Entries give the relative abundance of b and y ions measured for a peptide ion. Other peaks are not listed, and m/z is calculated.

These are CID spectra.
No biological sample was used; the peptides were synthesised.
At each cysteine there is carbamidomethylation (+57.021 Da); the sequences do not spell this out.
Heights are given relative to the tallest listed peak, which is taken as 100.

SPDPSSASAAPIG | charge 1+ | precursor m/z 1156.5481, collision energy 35
397.172 2 b4
484.204 1 b5
515.282 1 y6
571.236 1 b6
586.320 1 y7
642.273 6 b7
673.352 1 y8
729.305 4 b8
760.384 1 y9
800.342 14 b9
857.436 9 y10
871.379 100 b10
968.432 2 b11
972.463 1 y11
1069.516 1 y12
1081.516 27 b12

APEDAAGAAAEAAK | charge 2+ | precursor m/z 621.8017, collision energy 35
218.150 2 y2
289.187 5 y3
298.140 7 b3
316.174 2 y7^2
380.203 1 y9^2
413.167 22 b4
418.230 7 y4
484.204 26 b5
489.267 16 y5
537.757 9 y12^2
555.241 30 b6
560.304 29 y6
586.283 66 y13^2
631.341 16 y7
683.299 10 b8
688.362 100 y8
754.337 8 b9
759.400 75 y9
825.374 7 b10
830.437 29 y10
945.464 31 y11
954.416 8 b11
1025.453 5 b12
1074.506 20 y12
1096.491 6 b13
1171.559 1 y13

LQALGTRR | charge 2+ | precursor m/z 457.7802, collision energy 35
175.119 73 y1
242.150 100 b2
245.148 4 y4^2
301.690 15 y5^2
313.187 94 b3
331.220 5 y2
337.209 59 y6^2
401.238 63 y7^2
432.268 20 y3
483.293 3 b5
489.289 48 y4
584.340 2 b6
602.373 28 y5
673.410 71 y6
740.441 84 b7
801.469 3 y7

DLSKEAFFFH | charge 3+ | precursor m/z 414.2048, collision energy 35
152.076 1 y2^2
156.077 2 y1
225.610 3 y3^2
229.118 13 b2
287.148 1 b5^2
299.145 8 y4^2
303.145 3 y2
316.150 1 b3
322.666 2 b6^2
334.663 1 y5^2
396.200 6 b7^2
444.245 1 b4
450.214 17 y3
463.232 2 y7^2
469.735 1 b8^2
506.748 100 y8^2
563.290 2 y9^2
573.288 1 b5
597.282 5 y4
644.325 4 b6
668.319 1 y5
791.393 1 b7
797.362 1 y6
925.457 1 y7
938.462 1 b8